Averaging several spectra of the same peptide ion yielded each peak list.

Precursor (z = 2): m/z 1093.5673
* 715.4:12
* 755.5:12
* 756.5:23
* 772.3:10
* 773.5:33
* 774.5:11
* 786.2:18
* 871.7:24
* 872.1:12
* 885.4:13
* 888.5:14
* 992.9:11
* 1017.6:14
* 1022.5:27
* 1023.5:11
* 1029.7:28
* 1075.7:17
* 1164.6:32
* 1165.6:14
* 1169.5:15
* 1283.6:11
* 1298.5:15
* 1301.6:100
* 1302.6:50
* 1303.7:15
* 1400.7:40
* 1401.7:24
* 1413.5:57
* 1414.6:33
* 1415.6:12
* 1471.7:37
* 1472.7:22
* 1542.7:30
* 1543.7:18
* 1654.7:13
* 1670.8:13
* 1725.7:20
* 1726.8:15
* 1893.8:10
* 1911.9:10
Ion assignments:
mz,ion
773.5,y7
888.5,y8 +D
1017.6,y9 +E
1164.6,y10 +F
1301.6,y11 +H
1400.7,y12 +V
1471.7,y13 +A
1542.7,y14 +A
772.3,y14 2+
1670.8,y16 +GA
871.7,y17 2+ +A
992.9,y19 2+ +IE
715.4,b8
786.2,b9 +A
885.4,b10 +V
1022.5,b11 +H
1169.5,b12 +F
1298.5,b13 +E
1413.5,b14 +D
1654.7,b16 +QL
1725.7,b17 +A
1911.9,b19 +SV
755.5,y7-H2O
756.5,y7-NH3
1283.6,y11-H2O
1893.8,b19-H2O
774.5,y7 iso1
1023.5,b11 iso1
1165.6,y10 iso1
1302.6,y11 iso1
1401.7,y12 iso1
1414.6,b14 iso1
1472.7,y13 iso1
1543.7,y14 iso1
1726.8,b17 iso1
Proposed sequence: AMIEAGAAAVHFEDQLASVKK
Confidence: 99%
Elemental formula: C96H156N26O30S | Monoisotopic mass: 2185.1201 Da | Cleavages seen: 14 of 20 | Source protein: Isocitrate lyase (aceA, P0A9G6) | Protein positions: 174-194 | Organism: Escherichia coli | Stretches of unproven order: A1-M2, I3-E4, G6-A7, Q15-L16, S18-V19

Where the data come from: The material is from Escherichia coli. Fragmentation type: CID. Fragment tolerance: 0.5 m/z.